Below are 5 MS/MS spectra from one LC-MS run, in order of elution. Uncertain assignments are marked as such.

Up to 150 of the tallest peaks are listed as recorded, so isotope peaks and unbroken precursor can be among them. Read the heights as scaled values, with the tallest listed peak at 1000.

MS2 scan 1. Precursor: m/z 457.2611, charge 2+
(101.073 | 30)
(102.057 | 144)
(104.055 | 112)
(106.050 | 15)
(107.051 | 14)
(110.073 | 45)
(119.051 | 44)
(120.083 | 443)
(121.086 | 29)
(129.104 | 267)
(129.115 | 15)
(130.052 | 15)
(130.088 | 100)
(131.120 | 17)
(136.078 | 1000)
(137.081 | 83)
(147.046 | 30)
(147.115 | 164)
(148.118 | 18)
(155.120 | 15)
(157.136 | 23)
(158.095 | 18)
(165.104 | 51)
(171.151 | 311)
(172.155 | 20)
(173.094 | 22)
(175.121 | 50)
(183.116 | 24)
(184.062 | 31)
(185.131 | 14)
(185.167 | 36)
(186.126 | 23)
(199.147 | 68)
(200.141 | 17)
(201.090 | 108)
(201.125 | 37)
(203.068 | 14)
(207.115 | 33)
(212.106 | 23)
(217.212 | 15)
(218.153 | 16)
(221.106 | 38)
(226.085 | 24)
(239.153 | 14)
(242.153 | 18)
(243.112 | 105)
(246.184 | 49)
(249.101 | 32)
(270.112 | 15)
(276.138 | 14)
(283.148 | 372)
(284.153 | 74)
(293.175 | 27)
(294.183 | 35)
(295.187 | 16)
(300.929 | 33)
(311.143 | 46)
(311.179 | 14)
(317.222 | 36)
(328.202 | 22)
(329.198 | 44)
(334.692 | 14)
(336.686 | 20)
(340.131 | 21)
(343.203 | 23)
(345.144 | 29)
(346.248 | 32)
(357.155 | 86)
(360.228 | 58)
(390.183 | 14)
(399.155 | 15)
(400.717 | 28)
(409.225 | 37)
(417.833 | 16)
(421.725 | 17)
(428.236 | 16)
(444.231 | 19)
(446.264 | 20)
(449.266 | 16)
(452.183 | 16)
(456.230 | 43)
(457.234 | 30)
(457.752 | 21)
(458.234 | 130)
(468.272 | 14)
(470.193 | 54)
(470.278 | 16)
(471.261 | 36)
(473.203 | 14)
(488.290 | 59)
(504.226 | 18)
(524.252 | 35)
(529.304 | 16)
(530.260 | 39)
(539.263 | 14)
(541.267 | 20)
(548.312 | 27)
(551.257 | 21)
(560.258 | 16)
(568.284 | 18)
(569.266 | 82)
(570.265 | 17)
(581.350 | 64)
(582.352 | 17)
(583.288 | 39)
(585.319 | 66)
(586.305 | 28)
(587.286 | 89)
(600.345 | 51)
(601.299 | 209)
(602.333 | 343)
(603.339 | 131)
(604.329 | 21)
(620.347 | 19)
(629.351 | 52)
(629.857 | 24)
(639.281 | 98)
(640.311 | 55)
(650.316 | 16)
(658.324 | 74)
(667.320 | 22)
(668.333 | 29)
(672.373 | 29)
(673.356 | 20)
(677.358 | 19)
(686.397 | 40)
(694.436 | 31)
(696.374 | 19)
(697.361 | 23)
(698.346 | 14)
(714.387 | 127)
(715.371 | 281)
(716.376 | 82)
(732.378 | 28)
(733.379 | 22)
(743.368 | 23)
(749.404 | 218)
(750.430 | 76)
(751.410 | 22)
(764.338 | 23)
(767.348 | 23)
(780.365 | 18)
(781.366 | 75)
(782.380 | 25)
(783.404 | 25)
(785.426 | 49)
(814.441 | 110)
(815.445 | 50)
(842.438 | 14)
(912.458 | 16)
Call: VVDAT[Dehydrated]EAVK
Assignment confidence: leaning, 75%
Other candidates: VVD[Dehydrated]ATEAVK - doubtful, 5%; VVDATE[Dehydrated]AVK - doubtful, 5%
The fragments leave the site open.
Peaks accounted for, taking the likeliest candidate: a2 (171.151) | y7 (715.371) | y1-H2O (129.104) | y1 (147.115) | imm E (102.057) | y8 (814.441) | y1-NH3 (130.088) | y7 iso1 (716.376) | b2 (199.147) | y6 (600.345) | y8 iso1 (815.445) | y2 (246.184) | y3 (317.222) | b7 (668.333) | y7-H2O (697.361) | a2 iso1 (172.155) | y4 (446.264) | y1 iso1 (148.118) | y5 (529.304) | b7-H2O (650.316) | y7-NH3 (698.346)

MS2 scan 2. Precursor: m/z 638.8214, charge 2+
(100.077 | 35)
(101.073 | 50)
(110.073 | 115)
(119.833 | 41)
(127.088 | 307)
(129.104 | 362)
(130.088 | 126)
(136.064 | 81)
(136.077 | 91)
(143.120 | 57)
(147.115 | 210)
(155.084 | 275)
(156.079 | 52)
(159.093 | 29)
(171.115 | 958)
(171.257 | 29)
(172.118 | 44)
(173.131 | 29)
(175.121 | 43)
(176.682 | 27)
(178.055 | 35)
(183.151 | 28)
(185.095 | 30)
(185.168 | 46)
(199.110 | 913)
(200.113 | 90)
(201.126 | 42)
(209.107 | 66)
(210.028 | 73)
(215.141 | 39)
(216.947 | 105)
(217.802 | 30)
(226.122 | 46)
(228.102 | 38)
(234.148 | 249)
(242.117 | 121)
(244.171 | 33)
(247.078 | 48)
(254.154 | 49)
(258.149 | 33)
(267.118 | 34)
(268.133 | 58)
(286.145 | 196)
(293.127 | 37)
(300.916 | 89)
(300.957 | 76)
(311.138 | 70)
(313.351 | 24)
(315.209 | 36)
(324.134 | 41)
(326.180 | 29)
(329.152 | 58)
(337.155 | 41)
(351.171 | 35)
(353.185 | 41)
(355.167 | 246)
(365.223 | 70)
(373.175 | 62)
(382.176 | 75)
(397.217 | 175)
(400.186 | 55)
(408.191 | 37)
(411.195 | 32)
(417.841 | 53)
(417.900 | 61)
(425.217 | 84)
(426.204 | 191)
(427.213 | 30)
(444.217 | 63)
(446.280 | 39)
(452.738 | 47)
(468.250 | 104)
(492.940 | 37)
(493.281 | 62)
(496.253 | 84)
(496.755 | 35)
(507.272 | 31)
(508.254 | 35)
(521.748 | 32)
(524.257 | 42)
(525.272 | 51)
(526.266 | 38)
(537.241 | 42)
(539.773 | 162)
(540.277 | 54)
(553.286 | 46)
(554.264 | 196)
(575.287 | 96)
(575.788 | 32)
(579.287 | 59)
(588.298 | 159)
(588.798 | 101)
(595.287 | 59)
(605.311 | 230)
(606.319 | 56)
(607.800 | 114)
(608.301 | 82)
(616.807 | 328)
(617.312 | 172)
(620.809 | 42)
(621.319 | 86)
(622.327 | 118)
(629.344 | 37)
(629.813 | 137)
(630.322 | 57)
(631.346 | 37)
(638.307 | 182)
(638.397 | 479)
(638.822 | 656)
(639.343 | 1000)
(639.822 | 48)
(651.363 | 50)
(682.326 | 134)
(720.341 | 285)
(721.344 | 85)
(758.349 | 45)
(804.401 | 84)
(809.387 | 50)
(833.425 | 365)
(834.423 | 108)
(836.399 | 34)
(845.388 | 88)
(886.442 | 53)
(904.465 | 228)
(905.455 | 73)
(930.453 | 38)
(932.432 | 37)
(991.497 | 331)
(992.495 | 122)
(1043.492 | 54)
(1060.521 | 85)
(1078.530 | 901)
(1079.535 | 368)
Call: [Delta:H(2)C(2)]-TASSAIDHAYSK
Assignment confidence: leaning, 65%
Other candidates: none found
Peaks accounted for: a2 (171.115) | b2 (199.110) | y10 (1078.530) | prec(2+) (638.822) | y10 iso1 (1079.535) | y7 (833.425) | y1-H2O (129.104) | y9 (991.497) | y6 (720.341) | y2 (234.148) | b4-H2O (355.167) | y5 (605.311) | y8 (904.465) | y1 (147.115) | b3 (286.145) | b5-H2O (426.204) | y3 (397.217) | y10(2+) (539.773) | prec-H2O(2+) (629.813) | y1-NH3 (130.088) | y9 iso1 (992.495) | imm H (110.073) | y7 iso1 (834.423) | y4 (468.250) | y11(2+) (575.287) | imm Y (136.077) | b2 iso1 (200.113) | y10-H2O (1060.521) | y6 iso1 (721.344) | y9(2+) (496.253) | int. HA (209.107) | b5 (444.217) | b4 (373.175) | b3-H2O (268.133) | y5 iso1 (606.319) | b10 (1043.492) | y10(2+) iso1 (540.277) | b8 (809.387) | y8(2+) (452.738) | a2 iso1 (172.118) | int. DHA (324.134) | a1 (100.077) | y9(2+) iso1 (496.755) | a3 (258.149) | y11(2+) iso1 (575.788)

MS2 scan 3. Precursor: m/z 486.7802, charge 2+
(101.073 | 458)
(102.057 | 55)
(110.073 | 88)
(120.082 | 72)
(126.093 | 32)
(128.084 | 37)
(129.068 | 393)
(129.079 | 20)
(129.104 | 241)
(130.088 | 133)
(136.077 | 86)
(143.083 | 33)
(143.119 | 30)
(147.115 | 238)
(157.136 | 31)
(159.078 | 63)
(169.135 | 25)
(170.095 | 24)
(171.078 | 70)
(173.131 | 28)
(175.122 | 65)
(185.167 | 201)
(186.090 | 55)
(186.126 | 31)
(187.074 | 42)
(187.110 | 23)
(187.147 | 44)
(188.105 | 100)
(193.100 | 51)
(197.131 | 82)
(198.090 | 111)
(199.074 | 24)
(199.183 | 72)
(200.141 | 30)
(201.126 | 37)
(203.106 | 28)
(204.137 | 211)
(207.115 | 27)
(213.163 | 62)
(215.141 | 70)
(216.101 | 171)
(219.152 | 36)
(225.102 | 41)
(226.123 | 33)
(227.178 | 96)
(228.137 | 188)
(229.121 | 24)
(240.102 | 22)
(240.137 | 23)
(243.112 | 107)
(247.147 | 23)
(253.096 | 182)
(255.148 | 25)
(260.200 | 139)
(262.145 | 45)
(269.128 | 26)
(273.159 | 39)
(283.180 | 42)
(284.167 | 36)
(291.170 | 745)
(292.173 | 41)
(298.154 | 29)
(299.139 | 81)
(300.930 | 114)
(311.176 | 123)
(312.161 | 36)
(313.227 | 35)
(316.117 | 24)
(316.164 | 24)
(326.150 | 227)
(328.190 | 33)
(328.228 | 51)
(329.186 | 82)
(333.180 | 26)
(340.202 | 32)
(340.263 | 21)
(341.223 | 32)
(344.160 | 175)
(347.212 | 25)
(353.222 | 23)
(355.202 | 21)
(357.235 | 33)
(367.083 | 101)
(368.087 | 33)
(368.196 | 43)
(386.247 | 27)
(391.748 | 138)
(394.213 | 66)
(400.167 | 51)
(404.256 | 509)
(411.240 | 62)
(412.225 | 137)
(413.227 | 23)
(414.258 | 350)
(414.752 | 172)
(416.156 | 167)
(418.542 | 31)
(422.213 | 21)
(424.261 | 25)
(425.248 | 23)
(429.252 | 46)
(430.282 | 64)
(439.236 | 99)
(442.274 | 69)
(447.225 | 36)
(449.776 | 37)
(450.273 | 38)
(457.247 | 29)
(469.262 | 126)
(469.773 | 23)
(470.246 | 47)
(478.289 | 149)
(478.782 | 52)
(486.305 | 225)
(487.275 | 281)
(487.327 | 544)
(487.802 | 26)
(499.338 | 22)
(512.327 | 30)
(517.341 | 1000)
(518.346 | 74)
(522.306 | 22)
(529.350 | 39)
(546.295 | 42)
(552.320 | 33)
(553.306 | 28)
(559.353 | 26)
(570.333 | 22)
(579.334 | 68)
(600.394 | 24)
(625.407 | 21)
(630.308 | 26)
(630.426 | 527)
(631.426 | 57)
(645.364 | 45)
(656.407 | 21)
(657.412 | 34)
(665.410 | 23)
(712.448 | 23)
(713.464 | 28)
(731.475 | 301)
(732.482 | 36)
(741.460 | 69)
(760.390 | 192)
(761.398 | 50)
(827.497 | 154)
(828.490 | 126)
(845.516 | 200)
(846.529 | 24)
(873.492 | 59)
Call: VLDVVNADK
Assignment confidence: fairly confident, 85%
Other candidates: none found
Precursor mass error: +17.6 ppm
Backbone bonds with an ion: 7 of 8
Specificity: one end was not made by the enzyme
Peaks accounted for: y1-H2O (129.104) | y1 (147.115) | a2 (185.167) | y7 (760.390) | y1-NH3 (130.088) | b2 (213.163) | y7 iso1 (761.398) | y6 (645.364) | y2 (262.145) | y5 (546.295) | y4 (447.225) | b3 (328.190) | y3 (333.180)

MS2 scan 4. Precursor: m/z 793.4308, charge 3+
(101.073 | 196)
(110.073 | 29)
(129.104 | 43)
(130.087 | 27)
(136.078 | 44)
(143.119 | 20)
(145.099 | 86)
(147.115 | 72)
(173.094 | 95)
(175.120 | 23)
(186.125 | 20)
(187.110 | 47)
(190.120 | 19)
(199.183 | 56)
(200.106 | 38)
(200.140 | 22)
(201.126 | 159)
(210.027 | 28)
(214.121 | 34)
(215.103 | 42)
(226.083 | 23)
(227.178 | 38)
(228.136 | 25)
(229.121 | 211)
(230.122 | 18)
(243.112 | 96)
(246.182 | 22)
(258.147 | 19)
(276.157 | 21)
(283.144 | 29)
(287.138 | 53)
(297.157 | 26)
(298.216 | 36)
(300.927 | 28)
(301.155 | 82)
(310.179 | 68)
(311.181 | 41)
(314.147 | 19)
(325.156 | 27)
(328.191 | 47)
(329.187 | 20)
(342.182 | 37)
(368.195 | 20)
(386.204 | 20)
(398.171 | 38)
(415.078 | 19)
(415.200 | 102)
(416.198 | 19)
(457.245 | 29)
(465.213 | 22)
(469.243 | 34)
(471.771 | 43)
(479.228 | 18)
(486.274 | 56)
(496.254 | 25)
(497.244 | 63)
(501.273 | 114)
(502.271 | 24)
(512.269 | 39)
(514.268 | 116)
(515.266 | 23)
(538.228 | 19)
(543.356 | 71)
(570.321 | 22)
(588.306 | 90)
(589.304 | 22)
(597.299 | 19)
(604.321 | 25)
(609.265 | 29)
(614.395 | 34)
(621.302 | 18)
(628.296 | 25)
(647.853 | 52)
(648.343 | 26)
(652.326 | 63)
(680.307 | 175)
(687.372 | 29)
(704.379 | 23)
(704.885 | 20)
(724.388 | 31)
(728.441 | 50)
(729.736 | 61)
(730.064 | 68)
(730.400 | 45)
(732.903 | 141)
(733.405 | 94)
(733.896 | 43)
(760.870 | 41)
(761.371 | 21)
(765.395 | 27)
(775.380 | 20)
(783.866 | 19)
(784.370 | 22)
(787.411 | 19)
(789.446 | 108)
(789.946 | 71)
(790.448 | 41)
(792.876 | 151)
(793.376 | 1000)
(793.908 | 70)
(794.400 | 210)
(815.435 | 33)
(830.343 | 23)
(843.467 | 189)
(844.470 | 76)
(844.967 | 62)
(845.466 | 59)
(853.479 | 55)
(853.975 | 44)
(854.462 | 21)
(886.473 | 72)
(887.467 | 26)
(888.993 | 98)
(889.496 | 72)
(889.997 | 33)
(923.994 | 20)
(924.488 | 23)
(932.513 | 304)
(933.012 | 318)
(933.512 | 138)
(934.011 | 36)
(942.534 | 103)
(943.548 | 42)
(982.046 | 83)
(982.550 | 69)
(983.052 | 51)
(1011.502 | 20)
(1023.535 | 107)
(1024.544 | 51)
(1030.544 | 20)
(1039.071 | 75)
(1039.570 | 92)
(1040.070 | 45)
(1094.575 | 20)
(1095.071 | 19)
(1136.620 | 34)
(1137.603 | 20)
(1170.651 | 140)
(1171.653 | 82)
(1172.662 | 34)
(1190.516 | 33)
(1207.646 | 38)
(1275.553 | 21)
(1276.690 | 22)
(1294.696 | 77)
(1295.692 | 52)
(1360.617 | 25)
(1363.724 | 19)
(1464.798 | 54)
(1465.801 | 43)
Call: TAQNVSAQLGISAIHAQVSPQEK as its M+1 isotope
Assignment confidence: confident, 99%
Other candidates: none found
Backbone bonds with an ion: 19 of 22
Organism: Leuconostoc gelidum
Peaks accounted for: y18(2+) iso1 (933.012) | y18(2+) (932.513) | imm Q (101.073) | int. IS (201.126) | y14(2+) (732.903) | y18(2+) iso2 (933.512) | b5 (514.268) | y4 (501.273) | y15(2+) (789.446) | y9 (1023.535) | b4 (415.200) | y17(2+) (888.993) | int. QN (243.112) | b2 (173.094) | y14(2+) iso1 (733.405) | y20(2+) iso1 (1039.570) | y5 (588.306) | a2 (145.099) | y19(2+) (982.046) | b3 (301.155) | y12 (1294.696) | y20(2+) (1039.071) | y1 (147.115) | y8 (886.473) | y17(2+) iso1 (889.496) | y15(2+) iso1 (789.946) | y19(2+) iso1 (982.550) | b5-NH3 (497.244) | a5 (486.274) | y16(2+) (853.479) | y14 (1464.798) | int. SAQ (287.138) | y12(2+) (647.853) | y12 iso1 (1295.692) | y19(2+) iso2 (983.052) | y9 iso1 (1024.544) | int. VS (187.110) | y20(2+) iso2 (1040.070) | y16(2+) iso1 (853.975) | y1-H2O (129.104) | y14 iso1 (1465.801) | y15(2+) iso2 (790.448) | y9(2+) (512.269) | y11 (1207.646) | int. AQ (200.106) | b4-NH3 (398.171) | int. QNV (342.182) | y18(2+) iso3 (934.011) | y10 (1136.620) | int. NV (214.121) | y7 (815.435) | y17(2+) iso2 (889.997) | y14-NH3(2+) (724.388) | imm H (110.073) | b3-H2O (283.144) | y6 (687.372) | y1-NH3 (130.087) | int. QV (228.136) | b5-H2O (496.254) | y18-NH3(2+) iso1 (924.488) | y5 iso1 (589.304) | int. QV-CO (200.140) | y12-H2O (1276.690) | y2 (276.157) | y18-NH3(2+) (923.994) | y21-NH3(2+) (1094.575) | y3-H2O (386.204) | int. GISA (329.187) | int. NV-CO (186.125) | y20-NH3(2+) (1030.544) | int. AQN (314.147) | y2-H2O (258.147) | y21-NH3(2+) iso1 (1095.071)

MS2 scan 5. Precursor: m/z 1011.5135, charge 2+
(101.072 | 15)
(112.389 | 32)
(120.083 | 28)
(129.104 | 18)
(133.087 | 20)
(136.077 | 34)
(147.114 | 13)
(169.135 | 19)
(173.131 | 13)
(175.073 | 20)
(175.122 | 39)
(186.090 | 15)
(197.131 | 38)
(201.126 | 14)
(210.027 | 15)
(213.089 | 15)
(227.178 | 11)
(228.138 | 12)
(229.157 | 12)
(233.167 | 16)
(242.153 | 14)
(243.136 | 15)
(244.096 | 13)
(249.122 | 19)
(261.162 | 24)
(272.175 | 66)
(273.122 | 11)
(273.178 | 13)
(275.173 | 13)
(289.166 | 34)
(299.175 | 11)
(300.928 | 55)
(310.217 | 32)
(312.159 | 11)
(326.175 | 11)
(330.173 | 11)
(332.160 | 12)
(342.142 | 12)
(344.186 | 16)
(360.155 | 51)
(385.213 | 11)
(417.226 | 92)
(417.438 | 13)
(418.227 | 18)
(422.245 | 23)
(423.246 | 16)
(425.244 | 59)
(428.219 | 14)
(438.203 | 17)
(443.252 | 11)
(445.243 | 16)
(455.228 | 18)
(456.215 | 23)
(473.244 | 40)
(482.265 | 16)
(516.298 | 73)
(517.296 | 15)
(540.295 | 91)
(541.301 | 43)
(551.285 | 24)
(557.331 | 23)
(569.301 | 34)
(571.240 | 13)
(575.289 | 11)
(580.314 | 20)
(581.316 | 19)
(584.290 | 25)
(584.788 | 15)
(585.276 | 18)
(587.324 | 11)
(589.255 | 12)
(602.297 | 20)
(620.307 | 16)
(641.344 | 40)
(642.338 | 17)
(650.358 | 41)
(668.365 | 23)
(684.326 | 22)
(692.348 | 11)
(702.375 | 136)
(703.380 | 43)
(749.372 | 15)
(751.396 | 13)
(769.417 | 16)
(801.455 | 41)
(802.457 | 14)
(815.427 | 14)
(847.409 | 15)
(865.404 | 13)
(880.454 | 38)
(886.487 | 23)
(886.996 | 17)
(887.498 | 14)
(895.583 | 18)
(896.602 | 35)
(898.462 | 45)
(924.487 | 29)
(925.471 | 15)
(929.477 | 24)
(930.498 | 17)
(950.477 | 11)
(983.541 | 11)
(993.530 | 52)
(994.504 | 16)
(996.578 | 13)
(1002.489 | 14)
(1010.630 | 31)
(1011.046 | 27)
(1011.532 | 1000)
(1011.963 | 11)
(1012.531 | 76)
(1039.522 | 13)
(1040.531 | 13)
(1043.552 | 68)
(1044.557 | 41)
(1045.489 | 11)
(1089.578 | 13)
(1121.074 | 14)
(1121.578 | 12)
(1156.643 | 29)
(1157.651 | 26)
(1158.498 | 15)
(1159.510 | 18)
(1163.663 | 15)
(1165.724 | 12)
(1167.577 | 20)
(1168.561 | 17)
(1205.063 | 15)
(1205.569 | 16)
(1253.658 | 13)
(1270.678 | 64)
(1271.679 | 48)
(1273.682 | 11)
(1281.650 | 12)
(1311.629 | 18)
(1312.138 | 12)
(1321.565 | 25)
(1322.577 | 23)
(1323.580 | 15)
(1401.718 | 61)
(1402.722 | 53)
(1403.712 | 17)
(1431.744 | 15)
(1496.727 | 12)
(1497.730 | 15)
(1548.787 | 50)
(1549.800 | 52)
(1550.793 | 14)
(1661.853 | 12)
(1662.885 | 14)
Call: SSGQLFMNLNQVWVQNR as its M+1 isotope
Assignment confidence: confident, 99%
Other candidates: none found
Backbone bonds with an ion: 13 of 16
Peaks accounted for: y5 (702.375) | y3 (417.226) | y4 (516.298) | y8 (1043.552) | y10 (1270.678) | y11 (1401.718) | y11 iso1 (1402.722) | y12 iso1 (1549.800) | b4 (360.155) | y12 (1548.787) | y10 iso1 (1271.679) | y5 iso1 (703.380) | y8 iso1 (1044.557) | y6 (801.455) | b5 (473.244) | y1 (175.122) | y2 (289.166) | y9 (1156.643) | imm F (120.083) | y9 iso1 (1157.651) | b5-NH3 (456.215) | b2 (175.073) | b6-H2O (602.297) | y3 iso1 (418.227) | b5-H2O (455.228) | a5 (445.243) | b6 (620.307) | imm Q (101.072) | y12 iso2 (1550.793) | y6 iso1 (802.457) | prec-NH3(2+) (1002.489) | b8 (865.404) | y10-NH3 (1253.658) | y13 (1661.853) | b4-H2O (342.142) | a4 (332.160) | int. SGQ (273.122) | int. GQL (299.175)

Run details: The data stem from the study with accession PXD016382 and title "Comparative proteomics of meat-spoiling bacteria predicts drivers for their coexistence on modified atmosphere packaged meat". Experimental condition: material: bacterial cells; medium: meat simulation medium; time: exponential growth phase. The protease used was trypsin. Setup: Q Exactive HF-X, HCD.